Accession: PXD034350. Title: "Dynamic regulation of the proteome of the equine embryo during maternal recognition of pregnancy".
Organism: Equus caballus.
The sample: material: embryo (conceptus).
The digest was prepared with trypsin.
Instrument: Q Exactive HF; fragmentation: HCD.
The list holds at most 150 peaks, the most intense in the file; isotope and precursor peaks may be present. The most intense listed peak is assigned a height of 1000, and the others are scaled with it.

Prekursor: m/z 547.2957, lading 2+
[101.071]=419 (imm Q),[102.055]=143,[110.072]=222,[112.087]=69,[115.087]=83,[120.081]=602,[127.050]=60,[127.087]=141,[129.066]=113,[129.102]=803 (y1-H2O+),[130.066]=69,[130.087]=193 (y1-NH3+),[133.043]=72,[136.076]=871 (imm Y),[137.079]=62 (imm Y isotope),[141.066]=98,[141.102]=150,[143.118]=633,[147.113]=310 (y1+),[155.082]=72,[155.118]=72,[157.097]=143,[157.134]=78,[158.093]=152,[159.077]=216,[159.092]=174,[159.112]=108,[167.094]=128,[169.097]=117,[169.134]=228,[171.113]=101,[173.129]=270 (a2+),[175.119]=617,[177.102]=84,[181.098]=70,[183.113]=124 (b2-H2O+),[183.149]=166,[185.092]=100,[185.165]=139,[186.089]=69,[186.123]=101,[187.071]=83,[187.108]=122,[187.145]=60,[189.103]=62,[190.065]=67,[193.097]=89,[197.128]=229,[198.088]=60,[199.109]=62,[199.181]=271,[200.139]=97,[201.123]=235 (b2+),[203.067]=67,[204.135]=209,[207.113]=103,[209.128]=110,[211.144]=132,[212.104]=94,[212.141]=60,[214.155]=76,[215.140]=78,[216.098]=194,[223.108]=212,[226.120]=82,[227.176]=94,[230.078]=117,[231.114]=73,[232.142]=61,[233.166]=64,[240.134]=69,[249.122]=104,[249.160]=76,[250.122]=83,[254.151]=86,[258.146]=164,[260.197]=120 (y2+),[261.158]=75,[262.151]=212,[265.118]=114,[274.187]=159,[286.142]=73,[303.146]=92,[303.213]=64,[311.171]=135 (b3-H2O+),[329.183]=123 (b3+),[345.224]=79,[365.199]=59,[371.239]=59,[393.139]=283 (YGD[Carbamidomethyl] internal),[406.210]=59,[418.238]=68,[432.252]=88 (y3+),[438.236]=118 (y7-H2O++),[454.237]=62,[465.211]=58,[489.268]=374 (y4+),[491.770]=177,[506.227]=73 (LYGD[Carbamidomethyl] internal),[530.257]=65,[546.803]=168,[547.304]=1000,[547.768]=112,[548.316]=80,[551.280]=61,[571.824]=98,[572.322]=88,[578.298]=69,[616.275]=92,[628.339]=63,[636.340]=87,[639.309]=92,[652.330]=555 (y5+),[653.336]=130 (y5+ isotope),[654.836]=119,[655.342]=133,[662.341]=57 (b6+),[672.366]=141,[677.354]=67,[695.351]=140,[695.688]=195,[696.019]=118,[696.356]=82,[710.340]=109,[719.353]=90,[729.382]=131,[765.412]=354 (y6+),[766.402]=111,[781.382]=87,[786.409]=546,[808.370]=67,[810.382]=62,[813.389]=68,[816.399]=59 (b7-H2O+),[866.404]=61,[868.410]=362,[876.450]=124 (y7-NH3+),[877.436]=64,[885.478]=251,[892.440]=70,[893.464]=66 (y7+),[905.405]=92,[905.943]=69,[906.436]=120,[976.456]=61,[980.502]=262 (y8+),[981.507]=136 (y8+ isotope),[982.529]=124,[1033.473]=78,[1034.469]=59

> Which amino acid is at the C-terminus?
Lysine, i.e. K.

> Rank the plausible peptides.
ISQLYGD[Carbamidomethyl]LK
Assignment confidence: 90%

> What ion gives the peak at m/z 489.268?
The ion y4+ accounts for m/z 489.268: the last 4 residues (GDLK), charge 1+.